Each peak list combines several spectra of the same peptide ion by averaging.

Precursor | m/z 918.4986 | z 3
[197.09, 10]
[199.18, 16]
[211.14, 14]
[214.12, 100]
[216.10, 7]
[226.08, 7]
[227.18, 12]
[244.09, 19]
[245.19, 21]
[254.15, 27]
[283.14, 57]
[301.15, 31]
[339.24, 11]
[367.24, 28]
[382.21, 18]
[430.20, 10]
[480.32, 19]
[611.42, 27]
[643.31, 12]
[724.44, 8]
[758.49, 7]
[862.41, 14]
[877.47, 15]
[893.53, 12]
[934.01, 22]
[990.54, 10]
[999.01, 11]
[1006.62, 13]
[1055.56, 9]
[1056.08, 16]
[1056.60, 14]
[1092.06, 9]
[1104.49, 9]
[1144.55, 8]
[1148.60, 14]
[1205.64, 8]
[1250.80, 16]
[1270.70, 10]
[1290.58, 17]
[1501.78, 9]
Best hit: NVSVNEPFFQGHFPGKPIFPGVLIL (confidence 0.90)
Molecular formula: C134H197N31O32
Calculated mass: 2752.4741 Da
Matched intensity: 68%
Protein's organism: Escherichia coli
Order not shown by the fragments: N1-V2, V4-E6, P7-F13, P14-I18, P20-L23
Identified fragments:
[197.09, 10] <b2-17>
[199.18, 16] <?>
[211.14, 14] <internal-PI>
[214.12, 100] <b2>
[216.10, 7] <internal-NE-28>
[226.08, 7] <internal-NE-18>
[227.18, 12] <y2-18>
[244.09, 19] <internal-NE>
[245.19, 21] <y2>
[254.15, 27] <internal-PGV>
[283.14, 57] <b3-18>
[301.15, 31] <b3>
[339.24, 11] <internal-KPI>
[367.24, 28] <internal-PGVL>
[382.21, 18] <b4-18>
[430.20, 10] <internal-SVNE>
[480.32, 19] <internal-PGVLI>
[611.42, 27] <y6>
[643.31, 12] <b6>
[724.44, 8] <?>
[758.49, 7] <y7>
[862.41, 14] <?>
[877.47, 15] <?>
[893.53, 12] <?>
[934.01, 22] <?>
[990.54, 10] <?>
[999.01, 11] <?>
[1006.62, 13] <?>
[1055.56, 9] <?>
[1056.08, 16] <?>
[1056.60, 14] <?>
[1092.06, 9] <?>
[1104.49, 9] <?>
[1144.55, 8] <b10-18>
[1148.60, 14] <?>
[1205.64, 8] <?>
[1250.80, 16] <y12>
[1270.70, 10] <y23^2>
[1290.58, 17] <?>
[1501.78, 9] <?>

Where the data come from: Sampled organism(s): Escherichia coli. Fragmentation | HCD.